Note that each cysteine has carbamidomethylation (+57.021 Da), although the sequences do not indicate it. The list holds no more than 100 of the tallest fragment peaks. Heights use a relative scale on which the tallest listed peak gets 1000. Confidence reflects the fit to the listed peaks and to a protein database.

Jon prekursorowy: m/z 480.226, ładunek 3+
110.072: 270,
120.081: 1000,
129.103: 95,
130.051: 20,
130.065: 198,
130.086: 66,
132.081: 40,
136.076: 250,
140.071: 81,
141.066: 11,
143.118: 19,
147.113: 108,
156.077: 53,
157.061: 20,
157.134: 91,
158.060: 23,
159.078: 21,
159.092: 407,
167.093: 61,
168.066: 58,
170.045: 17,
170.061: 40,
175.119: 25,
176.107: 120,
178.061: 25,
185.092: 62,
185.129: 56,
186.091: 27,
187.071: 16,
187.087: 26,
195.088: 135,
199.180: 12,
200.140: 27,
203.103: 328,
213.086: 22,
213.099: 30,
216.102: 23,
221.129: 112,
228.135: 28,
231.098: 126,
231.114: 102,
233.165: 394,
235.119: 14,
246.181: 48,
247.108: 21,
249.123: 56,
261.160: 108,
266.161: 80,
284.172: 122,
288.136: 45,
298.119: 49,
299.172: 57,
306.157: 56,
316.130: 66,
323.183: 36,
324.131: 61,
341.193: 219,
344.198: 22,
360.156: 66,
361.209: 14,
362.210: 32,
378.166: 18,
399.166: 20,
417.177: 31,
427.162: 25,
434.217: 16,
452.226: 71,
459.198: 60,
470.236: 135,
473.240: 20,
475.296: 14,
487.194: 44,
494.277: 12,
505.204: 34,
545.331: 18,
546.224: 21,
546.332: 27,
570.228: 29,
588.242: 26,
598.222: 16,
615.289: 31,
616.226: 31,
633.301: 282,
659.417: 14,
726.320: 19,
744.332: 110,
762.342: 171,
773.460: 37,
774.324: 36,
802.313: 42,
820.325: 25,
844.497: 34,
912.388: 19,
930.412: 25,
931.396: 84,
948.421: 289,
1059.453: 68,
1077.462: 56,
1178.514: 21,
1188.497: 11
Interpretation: LFTEWEYEGHK, probability 99%
Mods: none
Calculated monoisotopic mass: 1437.6565 Da
Intensity explained: 76%
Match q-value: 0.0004
Neutral mass: 1437.656 Da
Order not shown by the fragments: L1-F2
Matched peaks: Imm-F = 120.081, Imm-W = 159.092, a2 = 233.165, internal TE-CO = 203.103, y7 = 948.421, y5 = 633.301, Imm-H = 110.072, Imm-Y = 136.076, y3 = 341.193, y6 = 762.342, internal GH = 195.088, y4 = 470.236, internal TE = 231.098, y2 = 284.172, internal FT-CO = 221.129, y6-H2O = 744.332, b2 = 261.160, y1 = 147.113, internal FT-H2O = 231.114, y1-H2O = 129.103, y7-NH3 = 931.396, y2-H2O = 266.161, y4-H2O = 452.226, y8-H2O = 1059.453, internal EW = 316.130, y1-NH3 = 130.086, internal FTE-H2O = 360.156, internal EGH = 324.131, internal GH-CO = 167.093, y8 = 1077.462, internal FT = 249.123, internal EW-H2O = 298.119, internal EW-CO = 288.136, internal YEGH = 487.194, y3-H2O = 323.183, b3 = 362.210, internal TEW = 417.177, y5-H2O = 615.289, y7-H2O = 930.412, internal TE-H2O = 213.086, b3-H2O = 344.198, internal TEWE = 546.224, y9 = 1178.514, internal EG-CO = 159.078, internal TEW-H2O = 399.166, b4-H2O = 473.240, internal FTE = 378.166, internal EG = 187.071

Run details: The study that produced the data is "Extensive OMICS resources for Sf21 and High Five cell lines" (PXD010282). Organisms in this study: Spodoptera frugiperda and Trichoplusia ni. Recorded for this sample: strain: Sf21; material: cells; extract: tryptic peptides, high pH reversed-phase prefractionated; method: MaxQuant Andromeda peak list, HCD FTMS. Protease for the digest: trypsin. The peak lists were processed by MaxQuant, which moves fragments of known charge to their 1+ m/z.